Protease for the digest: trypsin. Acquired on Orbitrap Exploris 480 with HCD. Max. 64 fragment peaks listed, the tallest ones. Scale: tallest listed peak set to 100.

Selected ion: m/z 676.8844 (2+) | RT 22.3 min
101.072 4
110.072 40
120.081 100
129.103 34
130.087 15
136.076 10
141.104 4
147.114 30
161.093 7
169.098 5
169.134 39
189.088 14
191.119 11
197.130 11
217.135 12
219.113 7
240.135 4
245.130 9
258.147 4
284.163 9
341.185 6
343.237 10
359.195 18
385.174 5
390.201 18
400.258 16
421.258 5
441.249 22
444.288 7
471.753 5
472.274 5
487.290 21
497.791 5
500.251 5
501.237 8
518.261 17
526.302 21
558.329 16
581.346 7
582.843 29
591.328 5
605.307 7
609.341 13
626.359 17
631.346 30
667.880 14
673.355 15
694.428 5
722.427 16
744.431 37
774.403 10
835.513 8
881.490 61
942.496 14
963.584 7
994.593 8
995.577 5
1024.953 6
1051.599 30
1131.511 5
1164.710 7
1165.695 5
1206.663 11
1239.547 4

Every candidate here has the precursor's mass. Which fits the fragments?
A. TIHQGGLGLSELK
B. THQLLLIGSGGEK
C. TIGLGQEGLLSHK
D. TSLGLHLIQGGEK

Option D.

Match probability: 99%
Fragment matches: y(1) = 147.11 | y(4) = 390.20 | y(5) = 518.26 | y(6) = 631.35 | y(7) = 744.43 | y(8) = 881.49 | y(8)^2 = 441.25 | y(9)^2 = 497.79 | y(10) = 1051.60 | y(10)^2 = 526.30 | y(11)^2 = 582.84 | y(12)^2 = 626.36 | b(2) = 189.09 | b(4) = 359.20 | b(6) = 609.34 | b(7) = 722.43 | b(8) = 835.51 | b(12) = 1206.66 | y(1)-H2O = 129.10 | y(1)-NH3 = 130.09 | y(2)-H2O = 258.15 | y(5)-H2O = 500.25 | y(5)-NH3 = 501.24 | b(3)-H2O = 284.16 | b(4)-H2O = 341.19 | b(6)-H2O = 591.33 | a(2) = 161.09 | a(6) = 581.35 | a(7) = 694.43 | parent-H2O^2 = 667.88 | LGLH internal = 421.26 | imm. Q = 101.07 | imm. H = 110.07